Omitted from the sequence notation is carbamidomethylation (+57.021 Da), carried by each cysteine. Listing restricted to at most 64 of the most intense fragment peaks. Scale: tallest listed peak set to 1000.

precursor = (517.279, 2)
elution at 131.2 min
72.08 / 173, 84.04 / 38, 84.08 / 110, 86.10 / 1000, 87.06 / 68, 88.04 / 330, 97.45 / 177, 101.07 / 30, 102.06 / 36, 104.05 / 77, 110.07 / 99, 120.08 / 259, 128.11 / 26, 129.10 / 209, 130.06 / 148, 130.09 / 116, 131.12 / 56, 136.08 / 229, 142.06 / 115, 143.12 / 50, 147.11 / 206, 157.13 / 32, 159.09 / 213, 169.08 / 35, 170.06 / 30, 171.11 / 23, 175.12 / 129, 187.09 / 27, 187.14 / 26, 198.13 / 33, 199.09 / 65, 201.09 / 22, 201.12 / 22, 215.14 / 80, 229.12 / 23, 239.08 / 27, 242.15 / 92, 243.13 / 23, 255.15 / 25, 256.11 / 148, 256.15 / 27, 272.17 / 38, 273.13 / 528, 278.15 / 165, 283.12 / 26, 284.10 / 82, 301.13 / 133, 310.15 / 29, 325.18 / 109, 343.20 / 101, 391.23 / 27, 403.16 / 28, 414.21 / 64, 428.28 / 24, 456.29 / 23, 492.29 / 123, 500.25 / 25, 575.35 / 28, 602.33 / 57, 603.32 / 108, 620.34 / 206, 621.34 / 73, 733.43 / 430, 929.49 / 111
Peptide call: NWIQTIMK
Est. probability: 99%
Monoisotopic mass: 1032.5426 Da
Matched intensity: 62%
Bonds covered: 6 of 7
Neutral mass: 1032.543 Da
Residues the ladder does not order: N1-W2
Peak identities: 86.10 is immonium L/I, 273.13 is a2, 733.43 is y6, 159.09 is immonium W, 129.10 is y1-H2O, 620.34 is y5, 147.11 is y1, 278.15 is y2, 301.13 is b2, 492.29 is y4, 130.09 is y1-NH3, 84.08 is immonium K-NH3, 325.18 is IQT-H2O internal, 603.32 is y5-NH3, 343.20 is IQT internal, 242.15 is IQ internal, 284.10 is b2-NH3, 215.14 is TI internal, 104.05 is immonium M, 87.06 is a1, 414.21 is b3, 602.33 is y5-H2O, 84.04 is immonium Q-NH3, 101.07 is immonium Q, 391.23 is y3, 187.14 is TI-CO internal, 283.12 is b2-H2O

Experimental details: Source species: Mus musculus. Conditions of this sample: material: whole brain lysate immunoprecipitate; treatment: anti-Gαo IP, GDP; dose: 100 µM nucleotide; extract: gel plug in-gel tryptic digest. enzyme=trypsin. Spectra were recorded on Q Exactive Plus using HCD fragmentation.